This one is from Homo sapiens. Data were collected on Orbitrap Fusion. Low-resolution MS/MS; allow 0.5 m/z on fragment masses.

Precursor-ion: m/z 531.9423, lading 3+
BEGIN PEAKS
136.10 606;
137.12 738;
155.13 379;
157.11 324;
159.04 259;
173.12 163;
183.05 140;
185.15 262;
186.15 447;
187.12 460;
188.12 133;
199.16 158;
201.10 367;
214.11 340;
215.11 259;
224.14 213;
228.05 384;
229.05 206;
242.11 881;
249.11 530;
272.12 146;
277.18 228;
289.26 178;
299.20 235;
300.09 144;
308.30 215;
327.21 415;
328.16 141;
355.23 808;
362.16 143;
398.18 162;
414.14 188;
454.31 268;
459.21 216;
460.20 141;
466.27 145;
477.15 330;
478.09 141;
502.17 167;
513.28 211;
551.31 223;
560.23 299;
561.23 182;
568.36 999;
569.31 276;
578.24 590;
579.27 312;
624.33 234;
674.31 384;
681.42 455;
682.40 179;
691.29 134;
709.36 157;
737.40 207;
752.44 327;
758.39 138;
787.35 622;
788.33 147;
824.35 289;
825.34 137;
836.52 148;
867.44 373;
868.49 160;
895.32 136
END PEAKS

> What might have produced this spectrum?
ENK[+8.0142]DTMDAINVLSK[+8.0142]
Posterior probability: 99%
Lower-ranked matches: n/a

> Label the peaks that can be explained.
y1-H2O (137.12); y1 (155.13); y2-H2O (224.14); y2 (242.11); y3 (355.23); b3-H2O (362.16); y4 (454.31); b4-H2O (477.15); b4-H2O M+1 (478.09); y5-NH3 (551.31); y5 (568.36); y5 M+1 (569.31); b5-H2O (578.24); y6 (681.42); y6 M+1 (682.40); y7 (752.44); b7-H2O (824.35); b7-H2O M+1 (825.34); y8 (867.44); y8 M+1 (868.49); b8-H2O (895.32)

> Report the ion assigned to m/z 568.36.
m/z 568.36 is identified as y5, representing the last 5 residues (NVLSK), charge 1+.

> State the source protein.
Pseudouridylate synthase 7 homolog (PUS7, Q96PZ0), residues 265 to 278.